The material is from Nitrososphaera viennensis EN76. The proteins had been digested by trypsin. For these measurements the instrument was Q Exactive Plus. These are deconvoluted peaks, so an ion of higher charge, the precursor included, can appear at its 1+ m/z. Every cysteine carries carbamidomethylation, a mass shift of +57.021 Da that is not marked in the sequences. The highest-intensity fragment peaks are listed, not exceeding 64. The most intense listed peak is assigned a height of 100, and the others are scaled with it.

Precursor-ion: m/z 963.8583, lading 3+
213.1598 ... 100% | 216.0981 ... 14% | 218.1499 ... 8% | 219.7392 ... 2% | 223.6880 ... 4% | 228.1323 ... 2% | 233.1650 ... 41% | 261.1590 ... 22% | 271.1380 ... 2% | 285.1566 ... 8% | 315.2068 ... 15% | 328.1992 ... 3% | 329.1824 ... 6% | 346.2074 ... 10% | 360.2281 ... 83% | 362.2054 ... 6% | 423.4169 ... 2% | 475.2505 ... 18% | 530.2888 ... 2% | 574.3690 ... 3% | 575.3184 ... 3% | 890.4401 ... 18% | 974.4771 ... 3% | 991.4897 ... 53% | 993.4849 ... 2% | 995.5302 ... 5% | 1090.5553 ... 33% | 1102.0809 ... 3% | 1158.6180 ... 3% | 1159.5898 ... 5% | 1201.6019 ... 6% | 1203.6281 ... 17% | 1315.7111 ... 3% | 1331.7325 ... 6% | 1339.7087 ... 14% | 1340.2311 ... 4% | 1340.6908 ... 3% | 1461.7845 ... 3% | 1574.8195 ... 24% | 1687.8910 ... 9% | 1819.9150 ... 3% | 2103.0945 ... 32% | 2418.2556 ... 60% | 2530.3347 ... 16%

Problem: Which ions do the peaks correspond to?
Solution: {"213.1598": "b2", "216.0981": "int. TN", "218.1499": "y2", "228.1323": "int. LN", "233.1650": "int. IF-CO", "261.1590": "int. IF", "271.1380": "int. VNG", "285.1566": "int. NGL", "328.1992": "y3-H2O", "329.1824": "y3-NH3", "346.2074": "y3", "360.2281": "b3", "362.2054": "int. FIT", "475.2505": "y4", "890.4401": "y8", "991.4897": "y9", "1090.5553": "y10", "1331.7325": "y12", "1574.8195": "y14", "1687.8910": "y15", "2103.0945": "y19", "2530.3347": "y23"}

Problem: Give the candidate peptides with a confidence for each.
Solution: VIFITNVNGLMLNEKLVTGMNLEQAK
Match probability: 99%
Also possible: none

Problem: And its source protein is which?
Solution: Putative [LysW]-aminoadipate/[LysW]-glutamate kinase (argB, A0A060HQX8), residues 188 to 213.

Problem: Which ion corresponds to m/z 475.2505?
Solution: The peak at m/z 475.2505 is assigned to y4, which represents the last 4 residues (EQAK), charge 1+.

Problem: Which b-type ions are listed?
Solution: b2 and b3.